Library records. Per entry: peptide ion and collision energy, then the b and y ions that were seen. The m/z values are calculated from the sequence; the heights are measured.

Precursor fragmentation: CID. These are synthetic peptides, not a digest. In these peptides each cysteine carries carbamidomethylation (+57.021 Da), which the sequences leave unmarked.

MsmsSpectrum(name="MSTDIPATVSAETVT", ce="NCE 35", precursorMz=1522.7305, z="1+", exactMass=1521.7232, productMz=[1403.67, 1391.69, 1304.66, 1304.60, 1203.61, 1203.56, 1088.58, 1074.51, 1003.48, 975.50, 916.44, 878.45, 817.38, 807.41, 716.33, 706.36, 645.29, 607.29, 548.24, 520.26, 449.22], ab=[100, 1, 15, 15, 15, 15, 3, 7, 3, 30, 13, 1, 3, 1, 2, 1, 1, 1, 1, 1, 1], ann=["b14+", "y14+", "y13+", "b13+", "y12+", "b12+", "y11+", "b11+", "b10+", "y10+", "b9+", "y9+", "b8+", "y8+", "b7+", "y7+", "b6+", "y6+", "b5+", "y5+", "y4+"])

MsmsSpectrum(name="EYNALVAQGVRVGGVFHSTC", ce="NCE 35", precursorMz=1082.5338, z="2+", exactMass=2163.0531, productMz=[1884.97, 1797.94, 1757.91, 1686.87, 1660.88, 1573.79, 1513.81, 1474.72, 1414.74, 1403.68, 1357.72, 1300.70, 1275.63, 1218.60, 1201.63, 1119.54, 1045.53, 993.51, 963.44, 946.46, 942.99, 936.48, 899.47, 889.44, 879.46, 864.37, 830.94, 807.35, 787.40, 761.38, 757.41, 750.32, 702.35, 690.35, 679.36, 651.26, 638.32, 601.32, 591.28, 504.19, 478.19, 407.16, 367.13], ab=[3, 7, 10, 9, 58, 37, 83, 100, 19, 36, 17, 51, 62, 20, 44, 51, 20, 57, 49, 22, 68, 26, 97, 3, 32, 67, 23, 31, 25, 12, 17, 10, 9, 14, 2, 34, 6, 8, 21, 27, 16, 8, 3], ann=["b18+", "b17+", "y17+", "y16+", "b16+", "y15+", "b15+", "y14+", "b14+", "y13+", "b13+", "b12+", "y12+", "y11+", "b11+", "y10+", "b10+", "b19++", "y9+", "b9+", "b18++", "y18++", "b17++", "b8+", "y17++", "y8+", "b16++", "y7+", "y15++", "b7+", "b15++", "y6+", "y13++", "b6+", "b13++", "y5+", "y12++", "b11++", "b5+", "y4+", "b4+", "b3+", "y3+"])

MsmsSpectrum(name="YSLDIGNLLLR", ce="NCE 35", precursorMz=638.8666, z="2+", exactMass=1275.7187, productMz=[1113.66, 1102.61, 1026.63, 989.53, 913.55, 876.45, 798.52, 763.36, 685.44, 649.32, 628.41, 592.30, 557.33, 514.37, 513.82, 479.21, 457.28, 401.29, 399.76, 364.19, 343.22, 288.20, 251.10, 175.12], ab=[4, 5, 19, 8, 36, 5, 30, 2, 100, 2, 10, 24, 2, 21, 21, 20, 1, 12, 2, 1, 1, 10, 5, 1], ann=["y10+", "b10+", "y9+", "b9+", "y8+", "b8+", "y7+", "b7+", "y6+", "b6+", "y5+", "b5+", "y10++", "y4+", "y9++", "b4+", "y8++", "y3+", "y7++", "b3+", "y6++", "y2+", "b2+", "y1+"])

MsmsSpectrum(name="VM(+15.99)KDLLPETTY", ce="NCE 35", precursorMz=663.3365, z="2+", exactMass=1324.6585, productMz=[1226.60, 1144.59, 1079.56, 1043.54, 951.47, 942.50, 836.44, 813.45, 723.36, 716.40, 613.80, 610.27, 603.32, 572.80, 522.28, 513.22, 490.23, 471.75, 384.18, 375.21, 358.70, 302.16, 283.13, 247.11], ab=[1, 1, 4, 5, 1, 4, 1, 1, 10, 82, 2, 100, 9, 11, 2, 2, 2, 1, 2, 1, 1, 1, 3, 2], ann=["y10+", "b10+", "y9+", "b9+", "y8+", "b8+", "y7+", "b7+", "y6+", "b6+", "y10++", "y5+", "b5+", "b10++", "b9++", "y4+", "b4+", "b8++", "y3+", "b3+", "b6++", "b5++", "y2+", "b2+"])

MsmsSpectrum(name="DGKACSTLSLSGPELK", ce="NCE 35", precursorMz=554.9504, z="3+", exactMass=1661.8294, productMz=[1033.50, 943.55, 920.41, 833.38, 830.46, 774.41, 758.87, 743.43, 720.30, 702.33, 681.85, 646.33, 637.81, 630.35, 619.25, 589.28, 566.32, 560.77, 543.31, 532.22, 522.80, 517.25, 486.29, 472.28, 460.71, 417.19, 415.73, 389.24, 372.22, 372.19, 360.65, 315.68, 310.13, 301.15, 272.16, 260.20, 173.06], ab=[1, 2, 5, 9, 20, 1, 13, 10, 6, 9, 1, 1, 1, 76, 2, 10, 1, 1, 100, 4, 2, 25, 17, 6, 14, 14, 12, 1, 5, 5, 2, 2, 1, 5, 1, 3, 1], ann=["b10+", "y9+", "b9+", "b8+", "y8+", "y15++", "b15++", "y7+", "b7+", "b14++", "y13++", "y12++", "b13++", "y6+", "b6+", "b12++", "y11++", "b11++", "y5+", "b5+", "y10++", "b10++", "y4+", "y9++", "b9++", "b8++", "y8++", "y3+", "y7++", "b4+", "b7++", "y6++", "b6++", "b3+", "y5++", "y2+", "b2+"])

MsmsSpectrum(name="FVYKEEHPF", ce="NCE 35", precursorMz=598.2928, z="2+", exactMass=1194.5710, productMz=[1048.51, 1030.50, 949.44, 933.45, 796.39, 786.38, 667.34, 658.28, 538.30, 529.24, 524.76, 515.75, 475.22, 467.23, 410.21, 400.20, 393.69, 334.18, 265.12, 263.14, 247.14], ab=[1, 1, 46, 100, 7, 20, 9, 18, 4, 12, 30, 9, 57, 10, 4, 4, 3, 1, 1, 72, 13], ann=["y8+", "b8+", "y7+", "b7+", "b6+", "y6+", "b5+", "y5+", "b4+", "y4+", "y8++", "b8++", "y7++", "b7++", "b3+", "y3+", "y6++", "b5++", "y4++", "y2+", "b2+"])